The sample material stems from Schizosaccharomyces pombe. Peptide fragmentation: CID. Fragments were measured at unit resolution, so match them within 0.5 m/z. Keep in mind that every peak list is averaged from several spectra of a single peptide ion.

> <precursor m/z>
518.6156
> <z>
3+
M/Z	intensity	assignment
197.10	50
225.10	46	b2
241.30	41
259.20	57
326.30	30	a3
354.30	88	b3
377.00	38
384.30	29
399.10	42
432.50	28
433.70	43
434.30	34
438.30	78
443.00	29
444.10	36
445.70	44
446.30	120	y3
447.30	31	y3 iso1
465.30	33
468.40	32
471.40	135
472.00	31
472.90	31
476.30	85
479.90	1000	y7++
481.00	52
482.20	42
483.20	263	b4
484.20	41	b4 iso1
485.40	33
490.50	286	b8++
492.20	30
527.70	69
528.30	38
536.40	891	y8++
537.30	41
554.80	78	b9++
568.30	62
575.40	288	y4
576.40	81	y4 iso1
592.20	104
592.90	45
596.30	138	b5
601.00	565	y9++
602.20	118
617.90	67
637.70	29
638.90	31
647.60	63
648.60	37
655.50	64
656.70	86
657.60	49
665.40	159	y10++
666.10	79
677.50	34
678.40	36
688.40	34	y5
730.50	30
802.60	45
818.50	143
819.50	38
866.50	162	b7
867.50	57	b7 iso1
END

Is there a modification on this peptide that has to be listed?
Yes, the peptide has cyclisation to pyroglutamate on E1.

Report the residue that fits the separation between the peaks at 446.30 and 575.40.
The two peaks differ by 129.10; this matches glutamate (E), residue mass 129.04.

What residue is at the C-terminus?
Lysine, written K.

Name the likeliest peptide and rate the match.
E[-18.0106]LEEIRNLEIWK
Confidence: 0.99
Other possibilities: none

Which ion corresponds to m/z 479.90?
You are looking at y7++ at m/z 479.90, which corresponds to the last 7 residues (RNLEIWK), charge 2+.

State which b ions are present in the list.
b2, b3, b4, b5, b7, b8 and b9.

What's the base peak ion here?
m/z 479.90 represents y7++, namely the last 7 residues (RNLEIWK), charge 2+.